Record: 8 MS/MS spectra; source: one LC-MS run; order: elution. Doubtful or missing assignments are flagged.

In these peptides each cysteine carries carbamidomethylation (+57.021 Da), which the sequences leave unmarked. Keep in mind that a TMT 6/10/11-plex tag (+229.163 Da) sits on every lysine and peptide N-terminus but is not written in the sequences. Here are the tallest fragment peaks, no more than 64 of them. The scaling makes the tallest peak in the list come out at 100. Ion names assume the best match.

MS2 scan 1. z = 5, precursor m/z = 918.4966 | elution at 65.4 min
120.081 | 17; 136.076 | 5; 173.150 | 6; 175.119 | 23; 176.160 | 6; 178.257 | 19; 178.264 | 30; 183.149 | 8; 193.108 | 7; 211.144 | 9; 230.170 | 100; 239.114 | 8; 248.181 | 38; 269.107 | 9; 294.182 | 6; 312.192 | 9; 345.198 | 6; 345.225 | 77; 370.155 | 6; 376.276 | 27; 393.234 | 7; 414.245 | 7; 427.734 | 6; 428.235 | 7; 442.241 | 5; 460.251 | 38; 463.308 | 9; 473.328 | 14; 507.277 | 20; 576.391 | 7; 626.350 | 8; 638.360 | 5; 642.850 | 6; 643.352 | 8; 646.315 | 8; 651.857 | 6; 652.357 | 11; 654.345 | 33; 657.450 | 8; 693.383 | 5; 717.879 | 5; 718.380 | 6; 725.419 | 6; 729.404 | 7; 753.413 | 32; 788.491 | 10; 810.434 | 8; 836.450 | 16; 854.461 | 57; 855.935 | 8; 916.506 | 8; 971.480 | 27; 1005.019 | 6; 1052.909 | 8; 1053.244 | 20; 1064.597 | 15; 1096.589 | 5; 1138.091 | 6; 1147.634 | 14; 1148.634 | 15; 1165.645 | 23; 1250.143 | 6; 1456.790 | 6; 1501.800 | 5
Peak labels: [(120.081, "F immonium"), (136.076, "Y immonium"), (175.119, "y1"), (183.149, "internal-PL-CO"), (211.144, "internal-PL"), (230.170, "intact tag"), (239.114, "internal-TH"), (269.107, "internal-HM"), (294.182, "internal-TPL-H2O"), (312.192, "internal-TPL"), (345.225, "y3"), (370.155, "internal-THM"), (393.234, "b1"), (442.241, "y4-H2O"), (460.251, "y4"), (507.277, "b2"), (626.350, "a3"), (642.850, "b9-H2O^2+"), (643.352, "b9-H2O^2+ iso1"), (646.315, "y6"), (651.857, "b9^2+"), (654.345, "b3"), (657.450, "internal-VVTK"), (693.383, "y11^2+"), (725.419, "a4"), (753.413, "b4"), (836.450, "b5-H2O"), (854.461, "b5"), (971.480, "y9"), (1064.597, "b7"), (1147.634, "b8-H2O"), (1148.634, "b8-H2O iso1"), (1165.645, "b8"), (1250.143, "y21^2+"), (1456.790, "y12")]
First choice: YNFVTPLTHMVVTKPEGQEQFQVAGKPVEADN[Deamidated]GLR [good]
Chemical formula: C198[13C]12H330N49[15N]3O60S | Theoretical neutral mass: 4587.4404 Da | Share of listed intensity explained: 68% | Protein: Inter-alpha-trypsin inhibitor heavy chain H4 (I79_000475, G3GSF1)

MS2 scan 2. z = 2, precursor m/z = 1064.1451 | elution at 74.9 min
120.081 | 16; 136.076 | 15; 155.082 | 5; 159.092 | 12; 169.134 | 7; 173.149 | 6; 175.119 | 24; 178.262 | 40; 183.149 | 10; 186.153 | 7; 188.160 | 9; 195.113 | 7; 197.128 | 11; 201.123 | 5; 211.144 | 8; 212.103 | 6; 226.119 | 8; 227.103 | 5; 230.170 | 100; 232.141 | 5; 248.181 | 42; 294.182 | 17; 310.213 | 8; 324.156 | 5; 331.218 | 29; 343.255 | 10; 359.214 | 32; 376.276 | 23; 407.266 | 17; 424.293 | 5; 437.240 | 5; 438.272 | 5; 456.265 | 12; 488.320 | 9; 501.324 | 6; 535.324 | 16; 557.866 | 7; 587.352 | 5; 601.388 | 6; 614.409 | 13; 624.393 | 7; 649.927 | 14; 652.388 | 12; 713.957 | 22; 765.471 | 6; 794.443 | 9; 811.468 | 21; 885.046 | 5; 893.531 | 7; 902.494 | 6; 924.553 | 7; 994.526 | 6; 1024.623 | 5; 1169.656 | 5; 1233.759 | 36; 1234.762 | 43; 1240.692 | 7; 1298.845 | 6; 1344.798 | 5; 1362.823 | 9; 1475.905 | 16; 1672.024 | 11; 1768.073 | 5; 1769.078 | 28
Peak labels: [(175.119, "y1"), (230.170, "intact tag"), (294.182, "internal-PPV"), (310.213, "internal-PVL"), (324.156, "internal-PPE"), (331.218, "a1"), (359.214, "b1"), (407.266, "internal-PPVL"), (437.240, "internal-LPPE"), (438.272, "internal-PVLQ"), (456.265, "b2"), (488.320, "y4"), (535.324, "internal-PPVLQ"), (624.393, "a4"), (652.388, "b4"), (765.471, "b5"), (794.443, "y7-NH3"), (811.468, "y7"), (893.531, "b6"), (924.553, "y8"), (1233.759, "y11"), (1234.762, "y11 iso1"), (1344.798, "y12-NH3"), (1768.073, "y16"), (1769.078, "y16 iso1")]
First choice: EPPVLQPLVLPPELSIR selected as M+1 [firm]
Chemical formula: C97[13C]4H169N22[15N]O26 | Theoretical neutral mass: 2125.2714 Da | Share of listed intensity explained: 53%

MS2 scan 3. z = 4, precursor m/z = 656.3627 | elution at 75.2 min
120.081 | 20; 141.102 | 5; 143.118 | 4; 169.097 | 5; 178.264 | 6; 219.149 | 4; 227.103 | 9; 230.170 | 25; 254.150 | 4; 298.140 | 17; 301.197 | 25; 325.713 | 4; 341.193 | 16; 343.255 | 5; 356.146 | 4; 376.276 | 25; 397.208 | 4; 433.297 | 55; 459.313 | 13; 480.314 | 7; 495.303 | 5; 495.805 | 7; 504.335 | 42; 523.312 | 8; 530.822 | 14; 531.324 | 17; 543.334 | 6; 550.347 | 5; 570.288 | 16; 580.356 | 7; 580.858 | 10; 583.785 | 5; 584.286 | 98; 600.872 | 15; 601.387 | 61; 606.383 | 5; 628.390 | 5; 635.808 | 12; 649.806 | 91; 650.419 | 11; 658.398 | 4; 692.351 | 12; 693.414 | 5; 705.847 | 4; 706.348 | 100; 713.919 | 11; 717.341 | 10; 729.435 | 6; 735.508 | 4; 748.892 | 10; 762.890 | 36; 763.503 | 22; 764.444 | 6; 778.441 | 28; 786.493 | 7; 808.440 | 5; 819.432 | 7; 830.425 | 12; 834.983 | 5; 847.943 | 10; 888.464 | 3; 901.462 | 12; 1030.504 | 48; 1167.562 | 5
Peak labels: [(120.081, "F immonium"), (230.170, "intact tag"), (325.713, "b4^2+"), (343.255, "b1"), (376.276, "y1"), (459.313, "y2-CH4SO"), (480.314, "b2"), (495.303, "b7^2+"), (495.805, "b7^2+ iso1"), (523.312, "y2"), (530.822, "b8^2+"), (531.324, "b8^2+ iso1"), (580.356, "b9^2+"), (580.858, "b9^2+ iso1"), (606.383, "y3-CH4SO"), (650.419, "b4"), (693.414, "y4-CH4SO"), (735.508, "a5"), (763.503, "b5"), (808.440, "y5-CH4SO")]
First choice: IHLGIPEAVFVEDVDSFM[Oxidation]K selected as M+2 [fair]

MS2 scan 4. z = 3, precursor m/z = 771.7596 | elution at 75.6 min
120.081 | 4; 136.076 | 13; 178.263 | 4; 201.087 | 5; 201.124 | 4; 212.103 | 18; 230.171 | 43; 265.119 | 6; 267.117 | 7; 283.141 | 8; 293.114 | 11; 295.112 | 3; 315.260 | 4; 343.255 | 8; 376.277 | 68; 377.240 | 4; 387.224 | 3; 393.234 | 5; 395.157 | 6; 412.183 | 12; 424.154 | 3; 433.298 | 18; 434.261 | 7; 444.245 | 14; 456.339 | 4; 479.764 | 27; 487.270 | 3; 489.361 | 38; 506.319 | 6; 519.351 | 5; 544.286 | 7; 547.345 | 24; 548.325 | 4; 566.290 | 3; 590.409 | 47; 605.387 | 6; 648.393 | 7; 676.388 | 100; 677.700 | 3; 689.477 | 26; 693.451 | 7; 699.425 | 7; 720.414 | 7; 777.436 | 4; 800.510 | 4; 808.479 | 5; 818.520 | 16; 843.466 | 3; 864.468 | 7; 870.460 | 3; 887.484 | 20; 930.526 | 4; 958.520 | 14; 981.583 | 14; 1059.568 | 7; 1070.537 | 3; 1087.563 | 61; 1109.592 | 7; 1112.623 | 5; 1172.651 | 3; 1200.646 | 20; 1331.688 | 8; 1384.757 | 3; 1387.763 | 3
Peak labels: [(120.081, "F immonium"), (136.076, "Y immonium"), (201.087, "internal-AE"), (201.124, "internal-VT"), (212.103, "internal-PN"), (230.171, "intact tag"), (265.119, "internal-YE-CO"), (267.117, "internal-MY-CO"), (283.141, "internal-PNA"), (293.114, "internal-YE"), (295.112, "internal-MY"), (376.277, "y1"), (377.240, "b1"), (412.183, "internal-EPNA"), (424.154, "internal-MYE"), (434.261, "b2"), (489.361, "y2"), (519.351, "a3"), (547.345, "b3"), (590.409, "y3"), (648.393, "a4"), (676.388, "b4"), (689.477, "y4"), (800.510, "y5-H2O"), (818.520, "y5"), (870.460, "b6-NH3"), (887.484, "b6"), (930.526, "a7"), (958.520, "b7"), (981.583, "y6"), (1059.568, "a8"), (1070.537, "b8-NH3"), (1087.563, "b8"), (1112.623, "y7"), (1172.651, "a9"), (1200.646, "b9"), (1331.688, "b10")]
First choice: FGIEPNAELMYEVTLK selected as M+1 [firm]
Chemical formula: C101[13C]8H172N20[15N]2O30S | Theoretical neutral mass: 2311.2540 Da | Share of listed intensity explained: 79%

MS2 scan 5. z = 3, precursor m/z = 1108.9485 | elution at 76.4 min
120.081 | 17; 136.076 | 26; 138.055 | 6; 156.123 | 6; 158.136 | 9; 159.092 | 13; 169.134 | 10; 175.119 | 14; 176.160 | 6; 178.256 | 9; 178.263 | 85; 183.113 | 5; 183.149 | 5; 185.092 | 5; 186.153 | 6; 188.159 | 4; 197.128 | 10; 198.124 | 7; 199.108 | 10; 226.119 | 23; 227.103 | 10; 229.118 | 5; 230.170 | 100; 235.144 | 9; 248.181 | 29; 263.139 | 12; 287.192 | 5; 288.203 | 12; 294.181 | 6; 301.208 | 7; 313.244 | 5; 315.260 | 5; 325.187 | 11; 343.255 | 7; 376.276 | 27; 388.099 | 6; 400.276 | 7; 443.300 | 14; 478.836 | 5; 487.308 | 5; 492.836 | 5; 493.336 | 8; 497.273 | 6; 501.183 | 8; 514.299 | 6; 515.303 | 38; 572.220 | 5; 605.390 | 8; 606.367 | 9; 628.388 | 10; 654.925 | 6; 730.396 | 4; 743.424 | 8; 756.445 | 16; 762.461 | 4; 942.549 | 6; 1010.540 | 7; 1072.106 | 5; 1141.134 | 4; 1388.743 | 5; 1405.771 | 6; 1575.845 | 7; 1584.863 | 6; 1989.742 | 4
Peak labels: [(136.076, "Y immonium"), (159.092, "W immonium"), (175.119, "y1"), (230.170, "intact tag"), (288.203, "y2"), (301.208, "b1"), (400.276, "b2"), (487.308, "a3"), (497.273, "y4-NH3"), (514.299, "y4"), (515.303, "b3"), (730.396, "b5"), (942.549, "b7"), (1405.771, "b23^2+")]
First choice: AVDQSVLLLRPEAEVSPSWIYNLPEIR selected as M+1 [good]
Chemical formula: C149[13C]4H244N37[15N]O44 | Theoretical neutral mass: 3322.8128 Da | Share of listed intensity explained: 33% | Protein: Murinoglobulin-1-like isoform X2 (LOC100772039, A0A9J7H742)

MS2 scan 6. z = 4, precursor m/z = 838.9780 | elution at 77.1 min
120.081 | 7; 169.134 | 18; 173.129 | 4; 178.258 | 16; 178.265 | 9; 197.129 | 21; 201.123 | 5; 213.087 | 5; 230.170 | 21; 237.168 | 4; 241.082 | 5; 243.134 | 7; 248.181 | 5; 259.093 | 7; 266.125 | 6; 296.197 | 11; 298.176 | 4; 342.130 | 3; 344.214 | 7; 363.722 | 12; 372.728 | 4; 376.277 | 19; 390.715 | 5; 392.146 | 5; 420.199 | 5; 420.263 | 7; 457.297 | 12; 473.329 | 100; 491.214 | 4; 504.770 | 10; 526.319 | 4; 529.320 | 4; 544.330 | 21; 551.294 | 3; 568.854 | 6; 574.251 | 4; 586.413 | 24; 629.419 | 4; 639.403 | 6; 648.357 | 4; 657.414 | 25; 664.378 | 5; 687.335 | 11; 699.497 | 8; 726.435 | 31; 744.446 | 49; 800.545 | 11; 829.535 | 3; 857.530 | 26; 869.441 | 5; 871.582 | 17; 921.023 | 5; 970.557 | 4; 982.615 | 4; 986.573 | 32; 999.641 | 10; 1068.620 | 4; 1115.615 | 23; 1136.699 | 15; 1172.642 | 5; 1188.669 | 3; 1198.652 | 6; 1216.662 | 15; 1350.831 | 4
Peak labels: [(120.081, "F immonium"), (169.134, "internal-PV-CO"), (173.129, "internal-LS-CO"), (197.129, "internal-PV"), (201.123, "internal-LS"), (230.170, "intact tag"), (237.168, "y2^2+"), (241.082, "internal-EE-H2O"), (243.134, "internal-LE"), (259.093, "internal-EE"), (266.125, "internal-HQ"), (296.197, "internal-PVV"), (298.176, "internal-TPV"), (344.214, "b1"), (376.277, "y1"), (392.146, "internal-FED"), (457.297, "b2"), (473.329, "y2"), (491.214, "internal-VFED"), (526.319, "b3-H2O"), (544.330, "b3"), (568.854, "y8^2+"), (586.413, "y3"), (629.419, "a4"), (639.403, "b4-H2O"), (657.414, "b4"), (687.335, "internal-PVVFED"), (699.497, "y4"), (726.435, "b5-H2O"), (744.446, "b5"), (800.545, "y5"), (829.535, "a6"), (857.530, "b6"), (871.582, "y6"), (921.023, "y14^2+"), (970.557, "y15^2+"), (982.615, "y7-NH3"), (986.573, "b7"), (999.641, "y7"), (1068.620, "y17^2+"), (1115.615, "b8"), (1136.699, "y8"), (1188.669, "a9"), (1198.652, "b9-H2O"), (1216.662, "b9"), (1350.831, "y10")]
First choice: NLSLSLEETPVVFEDVTIHQATILPK selected as M+1 [firm]
Chemical formula: C147[13C]8H253N33[15N]2O46 | Theoretical neutral mass: 3350.8743 Da | Share of listed intensity explained: 85%

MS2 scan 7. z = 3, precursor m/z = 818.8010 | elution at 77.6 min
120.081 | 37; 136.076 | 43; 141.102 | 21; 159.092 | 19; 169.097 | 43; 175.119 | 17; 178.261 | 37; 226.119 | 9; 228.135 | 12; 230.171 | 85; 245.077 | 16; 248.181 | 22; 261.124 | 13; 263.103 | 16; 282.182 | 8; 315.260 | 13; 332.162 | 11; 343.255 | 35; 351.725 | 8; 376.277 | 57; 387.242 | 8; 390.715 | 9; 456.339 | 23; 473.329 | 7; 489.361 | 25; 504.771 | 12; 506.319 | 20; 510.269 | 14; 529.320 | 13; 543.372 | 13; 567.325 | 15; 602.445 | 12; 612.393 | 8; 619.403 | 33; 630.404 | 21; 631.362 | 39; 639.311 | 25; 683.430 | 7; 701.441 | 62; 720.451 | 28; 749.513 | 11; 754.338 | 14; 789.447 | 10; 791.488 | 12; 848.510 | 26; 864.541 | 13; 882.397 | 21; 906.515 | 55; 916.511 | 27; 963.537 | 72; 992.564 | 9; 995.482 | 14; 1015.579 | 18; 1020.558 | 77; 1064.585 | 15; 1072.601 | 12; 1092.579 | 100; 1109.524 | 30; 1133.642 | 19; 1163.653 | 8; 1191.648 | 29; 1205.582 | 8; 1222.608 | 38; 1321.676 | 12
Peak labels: [(120.081, "F immonium"), (136.076, "Y immonium"), (159.092, "W immonium"), (230.171, "intact tag"), (376.277, "y1"), (489.361, "y2"), (602.445, "y3"), (631.362, "b4"), (749.513, "y4"), (864.541, "y5"), (916.511, "b6"), (1015.579, "b7"), (1072.601, "b8")]
First choice: ATTQWVVGPAYSVDFLIK selected as M+1 [firm]
Chemical formula: C111[13C]8H183N23[15N]2O30 | Theoretical neutral mass: 2452.3772 Da | Share of listed intensity explained: 25%

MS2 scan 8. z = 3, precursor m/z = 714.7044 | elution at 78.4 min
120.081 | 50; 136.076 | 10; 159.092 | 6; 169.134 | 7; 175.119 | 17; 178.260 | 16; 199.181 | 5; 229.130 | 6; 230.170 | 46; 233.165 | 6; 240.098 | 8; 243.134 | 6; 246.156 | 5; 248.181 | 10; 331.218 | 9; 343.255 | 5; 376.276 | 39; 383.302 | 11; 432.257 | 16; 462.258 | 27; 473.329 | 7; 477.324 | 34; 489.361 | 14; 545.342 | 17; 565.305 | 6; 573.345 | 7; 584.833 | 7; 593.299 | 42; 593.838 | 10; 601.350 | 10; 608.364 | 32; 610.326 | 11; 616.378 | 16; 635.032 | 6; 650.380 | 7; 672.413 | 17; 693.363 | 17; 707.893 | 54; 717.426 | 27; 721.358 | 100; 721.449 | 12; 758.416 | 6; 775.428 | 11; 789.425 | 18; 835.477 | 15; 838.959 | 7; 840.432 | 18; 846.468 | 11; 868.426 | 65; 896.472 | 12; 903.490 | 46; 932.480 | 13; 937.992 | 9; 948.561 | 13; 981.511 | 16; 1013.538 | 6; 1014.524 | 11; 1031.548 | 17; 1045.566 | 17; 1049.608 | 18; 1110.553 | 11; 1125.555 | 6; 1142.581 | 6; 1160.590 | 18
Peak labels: [(120.081, "F immonium"), (175.119, "y1"), (229.130, "y2-NH3"), (230.170, "intact tag"), (243.134, "internal-LE"), (246.156, "y2"), (331.218, "b1"), (432.257, "y4"), (462.258, "b2"), (545.342, "y5"), (565.305, "a3"), (593.299, "b3"), (616.378, "y6"), (693.363, "a4"), (717.426, "y7"), (721.358, "b4"), (840.432, "y15^2+"), (846.468, "y8"), (868.426, "b5"), (903.490, "y9"), (981.511, "b6"), (1013.538, "y10-H2O"), (1014.524, "y10-NH3"), (1031.548, "y10"), (1110.553, "b7"), (1142.581, "y11-H2O"), (1160.590, "y11")]
First choice: TMMQFLEQGETALSVAR selected as M+1 [firm]
Chemical formula: C89[13C]4H154N23[15N]O29S2 | Theoretical neutral mass: 2140.0860 Da | Share of listed intensity explained: 56%

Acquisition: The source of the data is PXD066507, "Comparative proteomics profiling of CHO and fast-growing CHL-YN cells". Sample organism: Cricetulus griseus. Digest: trypsin. MS2 spectra: HCD, acquired on Orbitrap Fusion Lumos.